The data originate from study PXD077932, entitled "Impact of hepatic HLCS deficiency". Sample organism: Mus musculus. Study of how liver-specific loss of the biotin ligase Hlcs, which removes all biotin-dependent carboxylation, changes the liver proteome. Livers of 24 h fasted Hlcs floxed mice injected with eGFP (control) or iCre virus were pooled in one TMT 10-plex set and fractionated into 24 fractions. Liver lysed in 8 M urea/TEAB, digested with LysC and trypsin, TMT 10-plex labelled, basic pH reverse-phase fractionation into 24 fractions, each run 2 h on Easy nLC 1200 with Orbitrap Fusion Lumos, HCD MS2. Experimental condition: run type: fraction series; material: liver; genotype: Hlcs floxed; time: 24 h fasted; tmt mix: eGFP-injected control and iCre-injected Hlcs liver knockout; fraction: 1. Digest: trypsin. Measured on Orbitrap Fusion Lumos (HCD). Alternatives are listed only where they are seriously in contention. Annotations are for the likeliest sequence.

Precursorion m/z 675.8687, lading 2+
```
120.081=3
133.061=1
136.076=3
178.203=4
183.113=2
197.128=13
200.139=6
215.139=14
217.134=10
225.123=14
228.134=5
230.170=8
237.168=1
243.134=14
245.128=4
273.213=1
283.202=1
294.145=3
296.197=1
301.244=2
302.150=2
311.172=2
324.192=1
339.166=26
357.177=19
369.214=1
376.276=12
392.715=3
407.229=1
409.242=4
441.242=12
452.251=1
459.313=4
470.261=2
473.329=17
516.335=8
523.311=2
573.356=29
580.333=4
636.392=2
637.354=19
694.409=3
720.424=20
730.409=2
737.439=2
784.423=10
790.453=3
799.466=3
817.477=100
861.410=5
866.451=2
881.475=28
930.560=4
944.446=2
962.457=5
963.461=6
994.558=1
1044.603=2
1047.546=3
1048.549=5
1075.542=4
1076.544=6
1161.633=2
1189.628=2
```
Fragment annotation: 376.276 y1 +K[TMT6plex], 523.311 y2 +M[Oxidation], 580.333 y3 +G, 637.354 y4 +G, 784.423 y5 +F, 392.715 y5²⁺, 881.475 y6 +P, 441.242 y6²⁺, 994.558 y7 +L, 243.134 b2 +EL, 357.177 b3 +N, 470.261 b4 +L, 459.313 y2-CH4SO, 516.335 y3-CH4SO, 573.356 y4-CH4SO, 720.424 y5-CH4SO, 817.477 y6-CH4SO, 409.242 y6-CH4SO²⁺, 930.560 y7-CH4SO, 1044.603 y8-CH4SO, 225.123 b2-H2O, 339.166 b3-H2O, 452.251 b4-H2O, 215.139 a2, 302.150 int PFG, 120.081 F immonium, 230.170 whole tag
Best match: ELNLPFGGM[Oxidation]K[TMT6plex]
Confidence: 0.99
Could also be: none
PTMs: oxidation on M9 and a TMT 6/10/11-plex tag on K10
Calculated mass: 1349.7216 Da
Precursor mass error: +0.9 ppm
Bond coverage: 8 of 9
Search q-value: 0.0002
Source protein: 2-aminomuconic semialdehyde dehydrogenase (Aldh8a1, Q8BH00)
Protein's organism: Mus musculus
Measured neutral mass: 1349.723 Da
Stretches of unproven order: E1-L2